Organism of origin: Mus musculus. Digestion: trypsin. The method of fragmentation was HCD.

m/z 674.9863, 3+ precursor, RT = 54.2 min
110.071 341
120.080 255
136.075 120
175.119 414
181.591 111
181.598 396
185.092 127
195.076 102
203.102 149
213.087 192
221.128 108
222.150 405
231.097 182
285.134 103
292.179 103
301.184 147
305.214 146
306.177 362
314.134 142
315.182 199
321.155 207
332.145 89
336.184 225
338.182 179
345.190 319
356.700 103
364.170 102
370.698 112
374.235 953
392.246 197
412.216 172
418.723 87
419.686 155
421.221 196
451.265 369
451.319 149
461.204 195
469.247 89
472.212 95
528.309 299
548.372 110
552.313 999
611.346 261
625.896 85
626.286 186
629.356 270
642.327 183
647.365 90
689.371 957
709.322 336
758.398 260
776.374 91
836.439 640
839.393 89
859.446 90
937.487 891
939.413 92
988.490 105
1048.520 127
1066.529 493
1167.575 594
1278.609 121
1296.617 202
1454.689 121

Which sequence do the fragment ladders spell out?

Neutral mass 2021.937 Da (precursor m/z 674.9863, 3+).

Beginning at water plus a proton (19.018), read the y ions from the C-terminus:
y1 175.119: +156.101 = R
y2 338.182: +163.063 = Y
y3 451.265: +113.083 = L/I
y4 552.313: +101.048 = T
y5 689.371: +137.058 = H
y6 836.439: +147.068 = F
y7 937.487: +101.048 = T
y8 1066.529: +129.042 = E
y9 1167.575: +101.046 = T
y10 1296.617: +129.042 = E
y12 1454.689: +158.072 = possibly A + S, or G + T
Last y ion to whole peptide (MH+): 568.26 = residues not identified by this step

Starting from a proton (1.007), the b series reads from the N-terminus:
b1 472.212: +471.205 = S(+79.97) with the terminal +304.21
b3 626.286: +154.074 = possibly G + P

Given the precursor mass, the b ion at 472.212 and the y ion at 1454.689 break bonds that are 97.05 apart: P
Given the precursor mass, the b ion at 626.286 and the y ion at 1454.689 break bonds that are 57.02 apart: G
Given the precursor mass, the b ion at 626.286 and the y ion at 1296.617 break bonds that are 101.05 apart: T

Match: (tmtpro)-S(ph)PGTETETFHTIYR, calculated mass 2021.942 Da. The mass differences alone cannot distinguish L from I.

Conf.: 0.99
Fragment annotation: {"Imm-H": 110.071, "Imm-F": 120.080, "Imm-Y": 136.075, "y1+": 175.119, "int TE-CO": 203.102, "int TE-H2O": 213.087, "int TE": 231.097, "int FH": 285.134, "intact tag": 305.214, "int TET-H2O": 314.134, "y2-NH3+": 321.155, "int TET": 332.145, "y5-H2O++": 336.184, "y2+": 338.182, "y5++": 345.190, "y6++": 418.723, "y3+": 451.265, "y7++": 469.247, "b1+": 472.212, "b3-H3PO4+": 528.309, "y4+": 552.313, "b3+": 626.286, "b4-H3PO4+": 629.356, "prec-H3PO4+++": 642.327, "y5+": 689.371, "b4-H2O+": 709.322, "b5-H3PO4+": 758.398, "y13++": 776.374, "y6+": 836.439, "b6-H3PO4+": 859.446, "y7+": 937.487, "b6-H2O+": 939.413, "b7-H3PO4+": 988.490, "y8-H2O+": 1048.520, "y8+": 1066.529, "y9+": 1167.575, "y10-H2O+": 1278.609, "y10+": 1296.617, "y12+": 1454.689}